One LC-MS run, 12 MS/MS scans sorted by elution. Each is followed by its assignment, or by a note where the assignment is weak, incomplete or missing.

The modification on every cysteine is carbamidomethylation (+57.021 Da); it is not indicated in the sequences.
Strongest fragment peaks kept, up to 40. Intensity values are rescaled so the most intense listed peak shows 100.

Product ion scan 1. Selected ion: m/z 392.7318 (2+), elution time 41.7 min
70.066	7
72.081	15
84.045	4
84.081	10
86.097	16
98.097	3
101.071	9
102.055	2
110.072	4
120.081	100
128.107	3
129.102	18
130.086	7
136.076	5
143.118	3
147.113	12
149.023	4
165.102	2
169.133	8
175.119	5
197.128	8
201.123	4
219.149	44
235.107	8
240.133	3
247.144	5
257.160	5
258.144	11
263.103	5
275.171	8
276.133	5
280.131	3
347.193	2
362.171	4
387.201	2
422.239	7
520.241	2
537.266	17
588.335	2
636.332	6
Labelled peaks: none
Best candidate: unassigned
Precursor neutral mass: 783.449 Da

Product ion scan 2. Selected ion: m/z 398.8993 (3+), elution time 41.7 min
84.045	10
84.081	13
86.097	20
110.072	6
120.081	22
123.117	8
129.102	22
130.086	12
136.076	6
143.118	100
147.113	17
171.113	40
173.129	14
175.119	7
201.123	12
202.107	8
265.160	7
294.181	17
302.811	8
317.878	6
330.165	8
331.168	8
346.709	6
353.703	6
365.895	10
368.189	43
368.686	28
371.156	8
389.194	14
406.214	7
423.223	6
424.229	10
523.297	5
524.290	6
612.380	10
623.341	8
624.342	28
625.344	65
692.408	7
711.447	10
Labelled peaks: 84.081 [imm K-NH3], 86.097 [imm L/I], 110.072 [imm H], 129.102 [y1-H2O], 130.086 [y1-NH3], 147.113 [y1], 171.113 [a2], 371.156 [b4], 612.380 [y5], 711.447 [y6]
Best candidate: [Delta:H(2)C(2)]-TADGIVSHLKK
Confidence in the match: 35%
Also possible: none
Precursor neutral mass: 1193.676 Da

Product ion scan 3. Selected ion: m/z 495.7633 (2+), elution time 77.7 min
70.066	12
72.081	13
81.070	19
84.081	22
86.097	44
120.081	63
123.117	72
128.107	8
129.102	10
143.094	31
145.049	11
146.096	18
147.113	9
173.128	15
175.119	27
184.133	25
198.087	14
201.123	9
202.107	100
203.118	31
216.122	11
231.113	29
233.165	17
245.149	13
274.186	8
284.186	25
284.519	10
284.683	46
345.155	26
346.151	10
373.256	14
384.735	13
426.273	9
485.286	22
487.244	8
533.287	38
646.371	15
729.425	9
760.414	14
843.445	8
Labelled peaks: 72.081 [imm V], 86.097 [imm L/I], 120.081 [imm F], 146.096 [a1], 175.119 [y1], 203.118 [a2], 231.113 [b2], 274.186 [y2], 345.155 [b3], 373.256 [y3], 533.287 [y4], 646.371 [y5], 760.414 [y6]
Best candidate: [Delta:H(2)C(2)]-FGNICVVR
Confidence in the match: 70%
Also possible: none
Precursor neutral mass: 989.512 Da

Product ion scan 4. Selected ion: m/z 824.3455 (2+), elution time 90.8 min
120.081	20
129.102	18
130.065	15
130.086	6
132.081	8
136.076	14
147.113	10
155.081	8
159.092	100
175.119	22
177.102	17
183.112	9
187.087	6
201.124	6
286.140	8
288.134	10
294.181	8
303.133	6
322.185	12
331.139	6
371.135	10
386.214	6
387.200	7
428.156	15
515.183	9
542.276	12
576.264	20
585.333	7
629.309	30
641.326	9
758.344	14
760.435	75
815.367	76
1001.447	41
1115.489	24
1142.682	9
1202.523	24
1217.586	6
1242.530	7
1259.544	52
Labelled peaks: 120.081 [imm F], 136.076 [imm Y], 159.092 [imm W], 175.119 [y1], 322.185 [y2], 331.139 [int(SWG)], 371.135 [b3-H2O], 428.156 [b4-H2O], 515.183 [b5-H2O], 542.276 [y4], 629.309 [y5], 758.344 [y6], 815.367 [y7], 1001.447 [y8], 1115.489 [y9], 1202.523 [y10], 1259.544 [y11]
Best candidate: N[Deamidated]SWGSNWGESGYFR
Confidence in the match: 98%
Also possible: none
Modifications: deamidation on N1 | Precursor neutral mass: 1646.676 Da

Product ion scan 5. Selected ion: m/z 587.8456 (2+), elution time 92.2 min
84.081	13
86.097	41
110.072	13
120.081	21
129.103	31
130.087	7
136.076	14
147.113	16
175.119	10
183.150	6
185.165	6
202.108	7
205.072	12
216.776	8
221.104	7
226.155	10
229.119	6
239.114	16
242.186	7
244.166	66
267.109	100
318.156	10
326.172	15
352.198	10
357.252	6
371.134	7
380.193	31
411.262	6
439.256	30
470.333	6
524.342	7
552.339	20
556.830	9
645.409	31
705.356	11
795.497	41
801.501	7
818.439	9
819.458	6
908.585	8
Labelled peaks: 84.081 [imm K-NH3], 86.097 [imm L/I], 110.072 [imm H], 129.103 [y1-H2O], 130.087 [y1-NH3], 147.113 [y1], 226.155 [y2-H2O], 229.119 [int(ID)], 239.114 [a2], 244.166 [y2], 267.109 [b2], 326.172 [int(PID)], 352.198 [a3], 357.252 [y3], 380.193 [b3], 439.256 [int(LPID)], 470.333 [y4], 552.339 [int(PIDLL)], 705.356 [b6], 795.497 [y7], 818.439 [b7], 908.585 [y8]
Best candidate: [Formyl]-THLPIDLLPK
Confidence in the match: 80%
Also possible: T[Formyl]HLPIDLLPK (prob. 5%)
The fragments leave the site open.
Precursor neutral mass: 1173.677 Da

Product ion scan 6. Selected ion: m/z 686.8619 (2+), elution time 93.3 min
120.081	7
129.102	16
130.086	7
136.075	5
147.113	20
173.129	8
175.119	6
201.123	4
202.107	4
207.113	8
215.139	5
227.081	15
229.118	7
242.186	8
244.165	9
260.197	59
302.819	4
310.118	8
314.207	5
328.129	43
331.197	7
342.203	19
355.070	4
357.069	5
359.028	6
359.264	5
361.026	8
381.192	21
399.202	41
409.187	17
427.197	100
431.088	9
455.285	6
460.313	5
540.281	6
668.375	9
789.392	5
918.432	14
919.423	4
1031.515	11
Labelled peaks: 129.102 [y1-H2O], 130.086 [y1-NH3], 147.113 [y1], 201.123 [a2], 229.118 [b2], 244.165 [y2], 314.207 [a3], 331.197 [y3], 342.203 [b3], 455.285 [b4], 789.392 [y7], 918.432 [y8], 1031.515 [y9]
Best candidate: [Formyl]-TVIIEQSWGSPK
Confidence in the match: 85%
Also possible: none
Modifications: formylation on the N-terminus | Precursor neutral mass: 1371.709 Da

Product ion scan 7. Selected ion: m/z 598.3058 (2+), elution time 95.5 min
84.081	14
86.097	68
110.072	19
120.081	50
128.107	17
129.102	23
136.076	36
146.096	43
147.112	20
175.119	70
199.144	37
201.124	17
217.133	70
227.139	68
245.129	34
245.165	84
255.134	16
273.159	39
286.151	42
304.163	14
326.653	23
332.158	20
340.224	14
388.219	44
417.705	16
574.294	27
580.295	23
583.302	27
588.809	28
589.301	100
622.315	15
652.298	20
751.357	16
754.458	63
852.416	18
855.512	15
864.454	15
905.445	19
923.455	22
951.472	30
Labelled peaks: 84.081 [imm K-NH3], 86.097 [imm L/I], 120.081 [imm F], 129.102 [y1-H2O], 146.096 [a1], 147.112 [y1], 201.124 [int(SL)], 217.133 [a2], 245.129 [b2], 273.159 [y3-H2O], 304.163 [a3], 332.158 [b3], 388.219 [y4], 574.294 [b5], 589.301 [precursor-H2O++], 622.315 [y6], 751.357 [y7], 864.454 [y8], 905.445 [b8], 951.472 [y9]
Best candidate: [Delta:H(2)C(2)]-FASLEFSPGSK
Confidence in the match: 85%
Also possible: none
Modifications: an acetaldehyde adduct on the N-terminus | Precursor neutral mass: 1194.597 Da

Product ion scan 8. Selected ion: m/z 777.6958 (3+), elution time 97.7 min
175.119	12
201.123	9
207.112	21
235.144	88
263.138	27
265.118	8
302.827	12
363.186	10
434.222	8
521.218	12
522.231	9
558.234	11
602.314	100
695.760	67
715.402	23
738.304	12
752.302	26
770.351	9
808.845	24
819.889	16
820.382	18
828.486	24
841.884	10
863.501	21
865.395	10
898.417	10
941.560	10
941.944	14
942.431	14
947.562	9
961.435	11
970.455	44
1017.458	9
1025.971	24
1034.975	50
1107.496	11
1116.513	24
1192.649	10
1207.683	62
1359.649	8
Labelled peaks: 201.123 [int(SI)], 235.144 [a2], 263.138 [b2], 363.186 [y3], 434.222 [y4], 602.314 [y6], 715.402 [y7], 828.486 [y8], 841.884 [y15++], 898.417 [y16++], 941.560 [y9], 941.944 [y17++], 961.435 [y18-H2O++], 970.455 [y18++], 1025.971 [y19-H2O++], 1034.975 [y19++], 1107.496 [y20-H2O++], 1116.513 [y20++]
Best candidate: VYEGSILEADCDILIPAASEK with a calcium ion in place of two protons (+37.947 Da) (unlocalised)
Confidence in the match: 90%
Also possible: none
Precursor neutral mass: 2330.066 Da

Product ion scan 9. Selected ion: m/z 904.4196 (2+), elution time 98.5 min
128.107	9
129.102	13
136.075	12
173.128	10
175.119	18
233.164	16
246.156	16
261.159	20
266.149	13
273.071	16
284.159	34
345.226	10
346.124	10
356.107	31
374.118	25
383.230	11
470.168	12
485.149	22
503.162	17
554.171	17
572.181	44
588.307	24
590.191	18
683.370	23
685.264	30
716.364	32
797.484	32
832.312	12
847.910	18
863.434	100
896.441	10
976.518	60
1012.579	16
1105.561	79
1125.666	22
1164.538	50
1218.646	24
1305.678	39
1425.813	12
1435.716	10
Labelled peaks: 175.119 [y1], 233.164 [int(IF-CO)], 246.156 [y2], 261.159 [int(IF)], 273.071 [b2], 345.226 [y3], 346.124 [a3], 356.107 [b3-H2O], 374.118 [b3], 485.149 [b4-H2O], 503.162 [b4], 572.181 [b5-H2O], 588.307 [y5], 590.191 [b5], 685.264 [b6-H2O], 716.364 [y6], 832.312 [b7], 863.434 [y7], 976.518 [y8], 1105.561 [y9], 1218.646 [y10], 1305.678 [y11]
Best candidate: [Acetyl]-DDTESLEIFQNEVAR
Confidence in the match: 85%
Also possible: none
Modifications: acetylation on the N-terminus | Precursor neutral mass: 1806.825 Da

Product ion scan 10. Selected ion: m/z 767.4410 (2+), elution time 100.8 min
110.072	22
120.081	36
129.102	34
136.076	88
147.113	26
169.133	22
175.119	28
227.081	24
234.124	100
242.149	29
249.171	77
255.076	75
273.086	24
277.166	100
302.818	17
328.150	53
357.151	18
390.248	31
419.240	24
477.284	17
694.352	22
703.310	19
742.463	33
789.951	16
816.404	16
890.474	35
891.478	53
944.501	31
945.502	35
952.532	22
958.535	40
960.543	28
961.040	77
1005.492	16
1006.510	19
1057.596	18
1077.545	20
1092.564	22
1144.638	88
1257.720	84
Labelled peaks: 110.072 [imm H], 120.081 [imm F], 175.119 [y1], 249.171 [a2], 277.166 [b2], 390.248 [b3], 419.240 [y3], 477.284 [b4], 742.463 [y6], 958.535 [y8], 1057.596 [y9], 1144.638 [y10], 1257.720 [y11]
Best candidate: [Delta:H(2)C(2)]-IHISVSEPIIPFR
Confidence in the match: 85%
Also possible: none
Modifications: an acetaldehyde adduct on the N-terminus | Precursor neutral mass: 1532.867 Da

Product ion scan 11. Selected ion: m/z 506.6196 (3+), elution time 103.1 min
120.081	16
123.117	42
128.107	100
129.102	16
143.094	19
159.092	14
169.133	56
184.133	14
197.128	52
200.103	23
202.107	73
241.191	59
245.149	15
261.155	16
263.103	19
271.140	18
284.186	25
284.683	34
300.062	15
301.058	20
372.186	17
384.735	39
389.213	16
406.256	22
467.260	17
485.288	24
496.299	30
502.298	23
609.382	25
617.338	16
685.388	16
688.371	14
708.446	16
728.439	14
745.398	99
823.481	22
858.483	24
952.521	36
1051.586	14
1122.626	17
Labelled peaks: 169.133 [a2], 197.128 [b2], 271.140 [int(AAQ)], 467.260 [b5], 496.299 [y4], 609.382 [y5], 617.338 [y11-NH3++], 688.371 [y13-NH3++], 708.446 [y6], 823.481 [y7], 952.521 [y8], 1051.586 [y9], 1122.626 [y10]
Best candidate: [Delta:H(2)C(2)]-VAAQAVEDVLHIAR
Confidence in the match: 70%
Also possible: none
Precursor neutral mass: 1516.837 Da

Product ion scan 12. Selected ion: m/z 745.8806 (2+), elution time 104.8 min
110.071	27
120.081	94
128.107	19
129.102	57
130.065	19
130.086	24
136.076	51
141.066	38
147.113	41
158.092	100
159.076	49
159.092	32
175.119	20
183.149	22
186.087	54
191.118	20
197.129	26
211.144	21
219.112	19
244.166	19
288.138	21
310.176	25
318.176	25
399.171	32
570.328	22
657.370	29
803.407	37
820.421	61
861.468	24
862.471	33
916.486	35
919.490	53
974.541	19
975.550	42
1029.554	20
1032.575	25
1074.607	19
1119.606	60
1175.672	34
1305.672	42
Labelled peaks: 120.081 [imm F], 129.102 [y1-H2O], 130.086 [y1-NH3], 136.076 [imm Y], 141.066 [int(AS-H2O)], 147.113 [y1], 158.092 [a2], 159.076 [int(AS)], 186.087 [b2], 310.176 [y2], 570.328 [y4], 820.421 [y6], 919.490 [y7], 1032.575 [y8], 1119.606 [y9], 1305.672 [y11]
Best candidate: NAN[Deamidated]ASLVYSFLYK
Confidence in the match: 98%
Also possible: none
Modifications: deamidation on N3 | Precursor neutral mass: 1489.747 Da

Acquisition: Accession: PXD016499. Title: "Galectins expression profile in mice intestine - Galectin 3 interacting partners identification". Species of origin: Mus musculus. Conditions of this sample: strain: C57BL/6; material: jejunum enterocytes. The proteins underwent trypsin digestion. Peptides were fragmented with HCD.